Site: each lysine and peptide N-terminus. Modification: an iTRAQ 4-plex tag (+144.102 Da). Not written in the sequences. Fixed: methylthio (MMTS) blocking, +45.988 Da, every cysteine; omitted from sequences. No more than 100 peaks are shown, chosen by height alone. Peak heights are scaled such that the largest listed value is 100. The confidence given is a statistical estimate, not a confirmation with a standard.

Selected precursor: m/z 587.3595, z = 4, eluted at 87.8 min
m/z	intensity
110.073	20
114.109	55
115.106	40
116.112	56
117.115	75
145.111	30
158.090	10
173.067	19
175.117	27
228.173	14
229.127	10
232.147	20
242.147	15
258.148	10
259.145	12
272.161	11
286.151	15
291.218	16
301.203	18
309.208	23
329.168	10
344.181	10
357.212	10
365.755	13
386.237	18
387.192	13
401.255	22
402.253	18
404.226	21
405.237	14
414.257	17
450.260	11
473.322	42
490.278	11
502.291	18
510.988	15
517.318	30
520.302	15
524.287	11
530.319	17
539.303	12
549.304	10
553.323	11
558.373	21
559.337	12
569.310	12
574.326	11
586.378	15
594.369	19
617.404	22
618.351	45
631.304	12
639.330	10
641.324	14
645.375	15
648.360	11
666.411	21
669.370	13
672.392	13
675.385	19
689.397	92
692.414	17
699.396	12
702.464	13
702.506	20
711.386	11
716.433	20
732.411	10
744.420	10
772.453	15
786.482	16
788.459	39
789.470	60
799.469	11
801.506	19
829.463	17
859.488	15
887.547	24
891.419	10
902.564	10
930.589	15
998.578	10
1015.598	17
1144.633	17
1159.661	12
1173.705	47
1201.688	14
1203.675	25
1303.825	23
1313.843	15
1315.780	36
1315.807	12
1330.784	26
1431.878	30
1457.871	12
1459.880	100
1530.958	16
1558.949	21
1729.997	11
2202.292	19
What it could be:
* SLKLAEKEQVVATLQTR (almost certain)
Mods: only the fixed ones
Molecular formula: C95[13C]9H184N27[15N]3O30
Calculated monoisotopic mass: 2345.4008 Da
Matched intensity: 43%
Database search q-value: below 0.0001
From protein: Large ribosomal subunit protein uL10 (rplJ, B5ELX0)
Residues: 2-18
Protein's organism: Acidithiobacillus ferrooxidans
Measured neutral mass: 2345.409 Da
Matched peaks: 114.11 [reporter]; 115.11 [reporter]; 116.11 [reporter]; 117.12 [reporter]; 145.11 [cleaved tag]; 158.09 [y1-NH3]; 175.12 [y1]; 259.15 [y2-NH3]; 272.16 [int. VAT]; 365.76 [b4²⁺]; 387.19 [y3-NH3]; 404.23 [y3]; 517.32 [y4]; 618.35 [y5]; 666.41 [b8²⁺]; 689.40 [y6]; 788.46 [y7]; 887.55 [y8]; 930.59 [b6]; 998.58 [y9-NH3]; 1015.60 [y9]; 1144.63 [y10]; 1173.71 [precursor²⁺]; 1313.84 [b8-H2O]; 1459.88 [b9]; 1530.96 [a10]; 1558.95 [b10]; 1730.00 [y14]

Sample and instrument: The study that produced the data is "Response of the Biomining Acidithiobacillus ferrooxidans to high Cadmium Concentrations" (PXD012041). Sample source (organism): Acidithiobacillus ferrooxidans ATCC 53993. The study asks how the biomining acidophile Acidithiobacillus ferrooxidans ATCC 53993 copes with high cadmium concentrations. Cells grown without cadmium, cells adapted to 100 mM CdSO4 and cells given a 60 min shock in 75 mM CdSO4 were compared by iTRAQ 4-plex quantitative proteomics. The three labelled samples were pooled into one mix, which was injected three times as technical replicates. The sample: strain: ATCC 53993; material: cells; itraq mix: control (114), adapted to 100 mM CdSO4 (115), 60 min shock in 75 mM CdSO4 (116). The digest was prepared with trypsin. Spectra were acquired on TripleTOF 5600.